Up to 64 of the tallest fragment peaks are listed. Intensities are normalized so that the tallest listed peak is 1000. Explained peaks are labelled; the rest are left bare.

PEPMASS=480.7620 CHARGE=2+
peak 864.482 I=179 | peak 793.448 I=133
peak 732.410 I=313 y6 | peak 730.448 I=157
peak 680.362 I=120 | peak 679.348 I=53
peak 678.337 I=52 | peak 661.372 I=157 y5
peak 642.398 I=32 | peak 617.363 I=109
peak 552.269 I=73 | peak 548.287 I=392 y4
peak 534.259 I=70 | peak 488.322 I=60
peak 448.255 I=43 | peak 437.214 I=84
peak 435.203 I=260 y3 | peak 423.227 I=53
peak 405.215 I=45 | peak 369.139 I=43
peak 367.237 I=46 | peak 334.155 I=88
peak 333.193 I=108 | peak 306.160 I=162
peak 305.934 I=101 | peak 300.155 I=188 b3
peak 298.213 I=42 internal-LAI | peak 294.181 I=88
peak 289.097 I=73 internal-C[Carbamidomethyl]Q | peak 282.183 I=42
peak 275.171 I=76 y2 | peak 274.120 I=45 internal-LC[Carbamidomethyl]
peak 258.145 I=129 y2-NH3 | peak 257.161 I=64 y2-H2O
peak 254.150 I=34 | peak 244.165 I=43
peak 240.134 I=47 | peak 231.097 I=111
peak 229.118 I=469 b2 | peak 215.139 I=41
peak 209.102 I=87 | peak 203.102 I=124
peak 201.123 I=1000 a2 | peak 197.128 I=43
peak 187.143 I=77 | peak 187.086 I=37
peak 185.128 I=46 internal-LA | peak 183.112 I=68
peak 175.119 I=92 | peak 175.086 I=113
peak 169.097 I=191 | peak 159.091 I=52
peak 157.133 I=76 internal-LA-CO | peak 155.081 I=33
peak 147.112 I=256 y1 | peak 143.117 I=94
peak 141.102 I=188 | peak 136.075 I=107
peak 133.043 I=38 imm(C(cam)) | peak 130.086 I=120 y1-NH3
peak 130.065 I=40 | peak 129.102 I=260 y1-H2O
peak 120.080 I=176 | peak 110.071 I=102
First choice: DLAILC[Carbamidomethyl]QK (prob. 0.99)
PTMs: carbamidomethylation on C6; Formula: C41H73N11O13S; Calculated monoisotopic mass: 959.5110 Da; Bonds covered: 6 of 7; Precursor neutral mass: 959.509 Da; Order taken from the database: D1-L2

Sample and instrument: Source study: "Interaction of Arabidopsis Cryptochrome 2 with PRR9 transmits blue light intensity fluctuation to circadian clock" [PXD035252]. Source species: Arabidopsis thaliana. Experimental condition: genotype: PRR9:PRR9-GFP transgenic; material: seedlings; treatment: blue light 40 µmol m-2 s-1; time: 5 h blue light from ZT0 (ZT5); medium: MS medium with 3% sucrose; extract: GFP-Trap immunoprecipitation of PRR9-GFP, on-bead trypsin digest. Protease for the digest: trypsin. MS instrument: Orbitrap Fusion Lumos | fragmentation: HCD.